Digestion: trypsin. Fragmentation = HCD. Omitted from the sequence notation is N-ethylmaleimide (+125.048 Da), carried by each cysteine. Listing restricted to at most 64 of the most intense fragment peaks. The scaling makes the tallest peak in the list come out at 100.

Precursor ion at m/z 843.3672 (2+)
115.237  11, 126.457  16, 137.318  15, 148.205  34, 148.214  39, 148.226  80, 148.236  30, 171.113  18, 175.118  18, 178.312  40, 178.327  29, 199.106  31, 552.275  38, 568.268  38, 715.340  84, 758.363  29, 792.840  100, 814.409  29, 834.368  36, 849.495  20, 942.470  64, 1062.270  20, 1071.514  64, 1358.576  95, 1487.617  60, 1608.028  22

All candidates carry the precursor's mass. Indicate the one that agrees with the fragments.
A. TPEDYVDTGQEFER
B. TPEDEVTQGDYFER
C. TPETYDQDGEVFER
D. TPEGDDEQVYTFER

Candidate D: TPEGDDEQVYTFER. The b and y ion matches total 5 for A, 5 for B, 5 for C and 10 for D.

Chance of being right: 99%
Fragment matches: 792.840: y13^2; 1358.576: y11; 715.340: y5; 942.470: y7; 1071.514: y8; 1487.617: y12; 552.275: y4; 834.368: prec-H2O^2; 199.106: b2; 814.409: y6; 171.113: a2; 175.118: y1